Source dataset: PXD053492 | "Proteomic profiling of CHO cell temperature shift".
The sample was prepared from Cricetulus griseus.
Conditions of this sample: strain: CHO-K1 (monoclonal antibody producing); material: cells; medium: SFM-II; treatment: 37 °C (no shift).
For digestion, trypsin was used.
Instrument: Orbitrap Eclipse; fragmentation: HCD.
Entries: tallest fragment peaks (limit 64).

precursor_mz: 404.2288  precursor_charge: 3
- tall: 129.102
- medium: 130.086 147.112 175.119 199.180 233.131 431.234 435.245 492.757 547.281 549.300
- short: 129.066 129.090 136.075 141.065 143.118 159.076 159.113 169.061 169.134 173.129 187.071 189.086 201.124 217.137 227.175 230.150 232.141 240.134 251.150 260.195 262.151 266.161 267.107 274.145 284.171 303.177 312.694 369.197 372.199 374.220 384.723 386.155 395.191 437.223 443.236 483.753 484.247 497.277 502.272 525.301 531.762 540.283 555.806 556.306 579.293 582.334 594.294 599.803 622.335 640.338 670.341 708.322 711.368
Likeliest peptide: LLDTKNELHK [0.99]
Modifications: none
Molecular formula: C53H91N15O17
Calculated monoisotopic mass: 1209.6717 Da
Cleavages seen: 7 of 9
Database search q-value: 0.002
Source protein: Ribosome biogenesis protein WDR12 (Wdr12, G3GYV4)
Species: Cricetulus griseus
Precursor neutral mass: 1209.665 Da
Residues whose order the peaks leave open: N6-L8
Ion assignments:
y1-H2O+: 129.102
y1+: 147.112
a2+: 199.180
y8++: 492.757
y7++: 435.245
y9++: 549.300
y1-NH3+: 130.086
y5+: 640.338
y8-NH3++: 484.247
y8-H2O++: 483.753
y2-H2O+: 266.161
y5-H2O+: 622.335
y2+: 284.171
y6++: 384.723
b2+: 227.175
Apparently also in the isolation window: DAKPLGEAGAAGR, 3+, precursor 404.88. Ions: y1+ 175.119, b2+ 187.071, y2+ 232.141, y3+ 303.177, y5+ 431.234, y6+ 502.272, b5+ 525.301, b7+ 711.368